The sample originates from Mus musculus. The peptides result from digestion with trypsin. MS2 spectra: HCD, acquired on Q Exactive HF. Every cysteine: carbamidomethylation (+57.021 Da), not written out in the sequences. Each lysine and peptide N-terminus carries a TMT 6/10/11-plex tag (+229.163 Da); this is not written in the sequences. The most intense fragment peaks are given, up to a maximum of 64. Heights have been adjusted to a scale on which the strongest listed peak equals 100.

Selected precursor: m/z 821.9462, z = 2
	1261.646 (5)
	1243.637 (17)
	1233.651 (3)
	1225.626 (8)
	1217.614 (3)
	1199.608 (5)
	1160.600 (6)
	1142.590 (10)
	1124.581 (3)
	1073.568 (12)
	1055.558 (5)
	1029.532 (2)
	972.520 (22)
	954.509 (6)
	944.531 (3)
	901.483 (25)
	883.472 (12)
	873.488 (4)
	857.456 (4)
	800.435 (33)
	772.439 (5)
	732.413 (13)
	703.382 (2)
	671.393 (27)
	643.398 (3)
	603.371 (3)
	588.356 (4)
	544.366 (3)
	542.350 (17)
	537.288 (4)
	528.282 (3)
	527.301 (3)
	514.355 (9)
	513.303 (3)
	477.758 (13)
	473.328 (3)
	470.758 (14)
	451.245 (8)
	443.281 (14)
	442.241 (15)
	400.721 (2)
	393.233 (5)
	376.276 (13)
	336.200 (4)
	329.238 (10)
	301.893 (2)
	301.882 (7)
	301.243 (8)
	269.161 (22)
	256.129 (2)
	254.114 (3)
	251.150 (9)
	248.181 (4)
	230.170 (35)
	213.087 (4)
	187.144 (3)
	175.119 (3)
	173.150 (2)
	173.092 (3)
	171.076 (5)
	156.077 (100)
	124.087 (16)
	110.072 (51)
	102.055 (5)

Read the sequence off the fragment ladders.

The precursor at m/z 821.9462, charge 2+, has a neutral mass of 1641.878 Da.

b ladder from the N-terminus, baseline proton = 1.007:
b1 329.238: +328.231 = V with the terminal +229.16
b2 443.281: +114.043 = N
b3 542.350: +99.069 = V
b4 671.393: +129.043 = E
b5 800.435: +129.042 = E
b6 901.483: +101.048 = T
b7 972.520: +71.037 = A
b8 1073.568: +101.048 = T
b9 1160.600: +87.032 = S
b10 1261.646: +101.046 = T
Going from the last b ion to the whole peptide (MH+ minus water): 363.23 = a stretch that the mass alone does not identify

These singly charged ions give only part of the sequence: VNVEETATST[gap 363.23].

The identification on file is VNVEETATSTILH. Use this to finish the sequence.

- ILH: calculated 363.227, observed 363.23
Whole peptide: calculated 1641.878 Da, measured 1641.878.

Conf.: 99%
Identified fragments: {"y1": 156.077, "H immonium": 110.072, "whole tag": 230.170, "b5": 800.435, "b4": 671.393, "b6": 901.483, "y2": 269.161, "b7": 972.520, "b10-H2O": 1243.637, "b3": 542.350, "b2": 443.281, "b8": 1073.568, "b6-H2O": 883.472, "b1": 329.238, "b9-H2O": 1142.590, "y2-H2O": 251.150, "a3": 514.355, "a1": 301.243, "b9": 1160.600, "b7-H2O": 954.509, "E immonium": 102.055, "b10": 1261.646, "b8-H2O": 1055.558, "a5": 772.439, "a6": 873.488, "a10": 1233.651, "a7": 944.531, "internal TA": 173.092, "a4": 643.398}